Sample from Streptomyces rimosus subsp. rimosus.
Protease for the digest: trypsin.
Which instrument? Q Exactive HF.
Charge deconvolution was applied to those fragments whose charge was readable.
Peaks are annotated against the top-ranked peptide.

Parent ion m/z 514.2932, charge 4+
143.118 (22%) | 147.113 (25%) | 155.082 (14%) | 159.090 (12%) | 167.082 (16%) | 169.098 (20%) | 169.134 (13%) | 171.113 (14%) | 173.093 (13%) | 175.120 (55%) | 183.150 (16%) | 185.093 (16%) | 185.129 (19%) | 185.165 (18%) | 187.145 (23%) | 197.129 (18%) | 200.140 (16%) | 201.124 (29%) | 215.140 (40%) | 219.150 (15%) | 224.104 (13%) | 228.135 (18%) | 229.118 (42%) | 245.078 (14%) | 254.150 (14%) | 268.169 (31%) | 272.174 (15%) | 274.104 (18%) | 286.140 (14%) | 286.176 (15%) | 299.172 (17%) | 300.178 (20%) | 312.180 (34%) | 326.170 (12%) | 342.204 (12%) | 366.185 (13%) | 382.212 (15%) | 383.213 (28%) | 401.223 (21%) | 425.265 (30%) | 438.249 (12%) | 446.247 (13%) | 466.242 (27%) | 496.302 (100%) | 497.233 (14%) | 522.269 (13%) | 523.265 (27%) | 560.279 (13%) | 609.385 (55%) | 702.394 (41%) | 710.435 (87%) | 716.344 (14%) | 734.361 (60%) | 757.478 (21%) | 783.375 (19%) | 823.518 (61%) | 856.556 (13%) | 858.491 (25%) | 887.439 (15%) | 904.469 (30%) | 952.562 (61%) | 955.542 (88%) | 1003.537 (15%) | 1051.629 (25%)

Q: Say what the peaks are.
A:
175.120 y1 +R
312.180 y2 +H
425.265 y3 +L
496.302 y4 +A
609.385 y5 +I
710.435 y6 +T
823.518 y7 +L
952.562 y8 +E
1051.629 y9 +V
466.242 b5
523.265 b6 +G
734.361 b8 +PN
904.469 b10 +LG
1003.537 b11 +V
716.344 b8-H2O
887.439 b10-NH3
438.249 a5
143.118 int LG-CO
155.082 int GP
171.113 int LG
185.129 int IA
187.145 int LT-CO
197.129 int LT-H2O
200.140 int NL-CO
201.124 int VE-CO
215.140 int LT
228.135 int NL
229.118 int VE
268.169 int LGP
286.176 int TIA
342.204 int VEL
382.212 int LGPN

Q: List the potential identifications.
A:
1. TGGHLGPNLGVVELTIALHR	very high

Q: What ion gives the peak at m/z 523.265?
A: At m/z 523.265 the ion is b6, which denotes the first 6 residues (TGGHLG), charge 1+.

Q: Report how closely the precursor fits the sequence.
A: With a calculated m/z of 514.2931, the error comes to +0.2 ppm.

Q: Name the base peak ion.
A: m/z 496.302 corresponds to y4, i.e. the last 4 residues (ALHR), charge 1+.

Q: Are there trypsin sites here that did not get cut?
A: Zero missed sites.